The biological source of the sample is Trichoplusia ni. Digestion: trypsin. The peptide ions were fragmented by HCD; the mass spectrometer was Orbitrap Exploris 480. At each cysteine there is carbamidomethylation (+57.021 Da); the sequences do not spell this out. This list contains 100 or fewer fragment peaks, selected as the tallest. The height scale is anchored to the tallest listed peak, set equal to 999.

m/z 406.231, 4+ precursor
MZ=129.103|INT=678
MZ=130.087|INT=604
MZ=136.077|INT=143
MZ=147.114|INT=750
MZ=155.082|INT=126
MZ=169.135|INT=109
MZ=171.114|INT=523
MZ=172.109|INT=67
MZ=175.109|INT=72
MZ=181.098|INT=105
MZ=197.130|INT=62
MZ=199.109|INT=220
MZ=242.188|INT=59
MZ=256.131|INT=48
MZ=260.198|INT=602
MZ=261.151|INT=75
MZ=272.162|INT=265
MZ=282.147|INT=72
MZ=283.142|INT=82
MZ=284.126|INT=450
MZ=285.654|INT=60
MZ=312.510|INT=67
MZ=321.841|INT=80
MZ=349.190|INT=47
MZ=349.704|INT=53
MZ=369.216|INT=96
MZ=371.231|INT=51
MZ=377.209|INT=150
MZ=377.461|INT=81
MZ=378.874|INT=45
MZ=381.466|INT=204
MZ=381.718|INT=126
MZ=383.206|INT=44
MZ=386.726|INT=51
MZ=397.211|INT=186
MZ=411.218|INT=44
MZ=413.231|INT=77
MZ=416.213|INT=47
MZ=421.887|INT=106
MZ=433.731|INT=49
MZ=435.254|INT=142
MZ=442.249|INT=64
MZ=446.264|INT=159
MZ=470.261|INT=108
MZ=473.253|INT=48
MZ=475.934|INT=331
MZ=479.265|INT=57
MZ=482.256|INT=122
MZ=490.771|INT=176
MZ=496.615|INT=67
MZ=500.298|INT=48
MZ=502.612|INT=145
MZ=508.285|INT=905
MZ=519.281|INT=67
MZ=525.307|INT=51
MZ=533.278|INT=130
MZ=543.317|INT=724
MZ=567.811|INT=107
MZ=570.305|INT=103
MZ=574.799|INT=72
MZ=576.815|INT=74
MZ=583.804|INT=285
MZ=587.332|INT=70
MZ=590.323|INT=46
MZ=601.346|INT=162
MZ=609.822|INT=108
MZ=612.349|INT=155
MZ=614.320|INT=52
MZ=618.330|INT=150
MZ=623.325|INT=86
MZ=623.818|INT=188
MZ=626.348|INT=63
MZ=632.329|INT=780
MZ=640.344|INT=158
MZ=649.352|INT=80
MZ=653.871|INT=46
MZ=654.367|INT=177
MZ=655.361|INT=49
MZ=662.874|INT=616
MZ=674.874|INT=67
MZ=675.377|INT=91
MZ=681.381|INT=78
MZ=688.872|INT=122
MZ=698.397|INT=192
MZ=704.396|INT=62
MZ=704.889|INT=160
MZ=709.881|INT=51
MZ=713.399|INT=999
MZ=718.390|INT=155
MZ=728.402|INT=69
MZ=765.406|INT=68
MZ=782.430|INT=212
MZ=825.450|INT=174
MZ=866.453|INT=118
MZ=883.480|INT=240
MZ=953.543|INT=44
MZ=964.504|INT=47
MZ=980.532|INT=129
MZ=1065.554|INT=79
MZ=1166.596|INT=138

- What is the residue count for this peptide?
  Residues: 15.

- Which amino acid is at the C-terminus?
  K (lysine).

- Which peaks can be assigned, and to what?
  147.114 (y1), 260.198 (y2), 446.264 (y4), 543.317 (y5), 272.162 (y5²⁺), 728.402 (y7), 825.450 (y8), 413.231 (y8²⁺), 953.543 (y9), 612.349 (y11²⁺), 662.874 (y12²⁺), 442.249 (y12³⁺), 713.399 (y13²⁺), 475.934 (y13³⁺), 508.285 (y14³⁺), 381.466 (y14⁴⁺), 197.130 (b2), 129.103 (y1-H2O), 130.087 (y1-NH3), 242.188 (y2-H2O), 371.231 (y3-H2O), 525.307 (y5-H2O), 653.871 (y12-H2O²⁺), 704.396 (y13-H2O²⁺), 704.889 (y13-NH3²⁺), 169.135 (a2), 155.082 (int(PG)), 171.114 (int(PT-CO)), 181.098 (int(PT-H2O)), 199.109 (int(PT)), 283.142 (int(PGQ)), 284.126 (int(PGE)), 397.211 (int(PGEI)), 473.253 (int(TTNR)), 500.298 (int(TNRK)), 570.305 (int(PTTNR)), 698.397 (int(PTTNRK)), 381.718 (y14⁴⁺ M+1)

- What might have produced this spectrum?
  VPTTNRKPGQPGEIK
How sure: 0.99